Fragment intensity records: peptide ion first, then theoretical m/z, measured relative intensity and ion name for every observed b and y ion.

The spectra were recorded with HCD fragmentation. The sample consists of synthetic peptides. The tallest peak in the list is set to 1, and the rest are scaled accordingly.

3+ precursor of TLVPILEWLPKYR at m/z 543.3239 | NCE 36
-----
175.119/0.075 [y1]
215.139/1.000 [b2]
282.169/0.066 [y4^2+]
314.207/0.056 [b3]
338.182/0.039 [y2]
338.711/0.006 [y5^2+]
431.750/0.048 [y6^2+]
466.277/0.031 [y3]
496.272/0.045 [y7^2+]
552.814/0.172 [y8^2+]
563.330/0.769 [y4]
609.356/0.068 [y9^2+]
657.882/0.194 [y10^2+]
676.414/0.293 [y5]
707.416/0.033 [y11^2+]
862.493/0.497 [y6]
991.536/0.450 [y7]
1104.620/0.582 [y8]
1217.704/0.107 [y9]
1314.757/0.016 [y10]
-----

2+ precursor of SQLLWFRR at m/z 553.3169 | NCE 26
-----
175.119/0.805 [y1]
216.098/1.000 [b2]
329.182/0.769 [b3]
445.772/0.122 [y6^2+]
478.288/0.114 [y3]
664.368/0.372 [y4]
777.452/0.130 [y5]
890.536/0.110 [y6]
931.515/0.715 [b7]
-----

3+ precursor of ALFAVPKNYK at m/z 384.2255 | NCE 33
-----
147.113/0.279 [y1]
185.128/0.127 [b2]
310.176/0.082 [y2]
325.187/0.235 [y5^2+]
332.197/0.081 [b3]
364.229/0.018 [b7^2+]
374.721/0.052 [y6^2+]
424.219/0.302 [y3]
552.314/0.120 [y4]
649.367/1.000 [y5]
748.435/0.174 [y6]
819.472/0.104 [y7]
966.541/0.022 [y8]
-----

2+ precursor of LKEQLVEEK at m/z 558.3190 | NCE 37
-----
147.113/0.720 [y1]
242.186/0.525 [b2]
276.155/0.851 [y2]
306.689/0.007 [b5^2+]
309.179/0.009 [y5^2+]
356.224/0.005 [b6^2+]
371.229/0.229 [b3]
373.208/0.004 [y6^2+]
405.198/0.690 [y3]
485.266/0.019 [b8^2+]
499.287/0.139 [b4]
501.777/0.742 [y8^2+]
504.266/0.667 [y4]
612.372/0.065 [b5]
617.350/0.420 [y5]
745.409/0.265 [y6]
840.483/0.031 [b7]
874.452/1.000 [y7]
969.525/0.009 [b8]
1002.547/0.144 [y8]
-----

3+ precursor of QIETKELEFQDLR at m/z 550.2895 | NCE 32
-----
175.119/0.123 [y1]
242.150/0.038 [b2]
266.148/0.016 [y4^2+]
288.203/1.000 [y2]
339.682/0.073 [y5^2+]
371.193/0.003 [b3]
403.230/0.266 [y3]
460.745/0.005 [y7^2+]
525.267/0.003 [y8^2+]
531.289/0.378 [y4]
559.790/0.006 [b9^2+]
589.314/0.074 [y9^2+]
600.335/0.003 [b5]
639.838/0.085 [y10^2+]
678.357/0.567 [y5]
704.359/0.084 [y11^2+]
729.378/0.009 [b6]
760.901/0.022 [y12^2+]
807.400/0.288 [y6]
920.484/0.145 [y7]
971.504/0.004 [b8]
1049.526/0.105 [y8]
1177.621/0.012 [y9]
1278.669/0.004 [y10]
-----